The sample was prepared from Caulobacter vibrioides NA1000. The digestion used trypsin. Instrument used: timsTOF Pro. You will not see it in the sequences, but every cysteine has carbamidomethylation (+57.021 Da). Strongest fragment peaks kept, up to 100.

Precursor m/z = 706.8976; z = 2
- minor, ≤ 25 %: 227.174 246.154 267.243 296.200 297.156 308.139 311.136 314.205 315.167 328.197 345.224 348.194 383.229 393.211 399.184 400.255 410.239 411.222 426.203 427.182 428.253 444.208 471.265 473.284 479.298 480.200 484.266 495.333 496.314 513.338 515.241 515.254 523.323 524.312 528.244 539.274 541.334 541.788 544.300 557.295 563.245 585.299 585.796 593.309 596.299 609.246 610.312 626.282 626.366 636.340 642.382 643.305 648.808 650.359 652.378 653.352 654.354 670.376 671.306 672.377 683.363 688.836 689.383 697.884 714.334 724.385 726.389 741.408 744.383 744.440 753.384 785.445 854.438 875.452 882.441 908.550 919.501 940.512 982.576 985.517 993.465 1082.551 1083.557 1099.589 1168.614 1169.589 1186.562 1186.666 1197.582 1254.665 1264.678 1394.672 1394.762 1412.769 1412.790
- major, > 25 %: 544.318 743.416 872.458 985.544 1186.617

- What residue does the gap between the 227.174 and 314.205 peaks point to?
  The match is serine (S): gap 87.031, residue mass 87.032.

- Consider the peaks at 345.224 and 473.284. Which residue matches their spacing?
  Here the gap is 128.060, a match for glutamine (Q) with its residue mass of 128.059.

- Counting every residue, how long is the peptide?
  The peptide is 13 residues long.

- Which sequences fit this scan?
  IISNLEAQAQVAR
How sure: 99%

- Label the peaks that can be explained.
  y2 = 246.154, y3 = 345.224, y4 = 473.284, y5 = 544.318, y6 = 672.377, y7 = 743.416, y8 = 872.458, y9 = 985.544, y10 = 1099.589, y11 = 1186.617, y12++ = 650.359, b2 = 227.174, b3 = 314.205, b4 = 428.253, b5 = 541.334, b6 = 670.376, b7 = 741.408, b9 = 940.512, y3-NH3 = 328.197, y7-NH3 = 726.389, y8-H2O = 854.438, y9-H2O++ = 484.266, y10-NH3 = 1082.551, y10-NH3++ = 541.788, y11-H2O = 1168.614, y11-NH3 = 1169.589, y11-NH3++ = 585.299, b3-H2O = 296.200, b4-H2O = 410.239, b4-NH3 = 411.222, b5-H2O = 523.323, b5-NH3 = 524.312, b6-NH3 = 653.352, b7-NH3 = 724.385, a4 = 400.255, a5 = 513.338, a6 = 642.382, precursor-H2O++ = 697.884, precursor = 1412.790, internal-ISN-H2O = 297.156, internal-ISN = 315.167, internal-SNLE = 444.208, y10-NH3 isotope = 1083.557